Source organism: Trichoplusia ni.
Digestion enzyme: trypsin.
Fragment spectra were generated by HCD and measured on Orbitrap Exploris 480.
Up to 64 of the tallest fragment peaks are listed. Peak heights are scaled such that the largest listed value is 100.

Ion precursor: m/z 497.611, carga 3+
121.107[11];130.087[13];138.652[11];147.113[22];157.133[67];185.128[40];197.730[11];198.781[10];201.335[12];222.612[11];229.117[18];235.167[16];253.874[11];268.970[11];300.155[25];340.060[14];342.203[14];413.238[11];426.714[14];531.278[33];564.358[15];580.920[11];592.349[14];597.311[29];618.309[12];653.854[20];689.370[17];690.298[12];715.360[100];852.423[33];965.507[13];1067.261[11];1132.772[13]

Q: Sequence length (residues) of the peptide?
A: It has 14 residues.

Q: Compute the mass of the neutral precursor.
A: In daltons, 1489.811, from (m/z − 1.00728) × 3.

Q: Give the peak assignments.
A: 715.360 (y7), 157.133 (a2), 185.128 (b2), 531.278 (y5), 852.423 (y8), 597.311 (y11^2), 300.155 (internal AID), 147.113 (y1), 653.854 (y12^2), 229.117 (internal ID), 689.370 (y13^2), 426.714 (y8^2), 342.203 (internal IDL), 965.507 (y9), 130.087 (y1-NH3), 618.309 (y6), 413.238 (b4)

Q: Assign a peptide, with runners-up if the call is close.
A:
- LAIDLLHPSPASEK (confidence 99%)

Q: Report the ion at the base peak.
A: m/z 715.360 is labelled y7, which refers to the last 7 residues (PSPASEK), charge 1+.

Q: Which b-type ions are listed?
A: b2 and b4.

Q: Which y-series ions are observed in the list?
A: y1, y5, y6, y7, y8, y9, y11, y12 and y13.

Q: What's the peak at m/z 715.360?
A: The ion observed at m/z 715.360 is y7. It represents the last 7 residues (PSPASEK), charge 1+.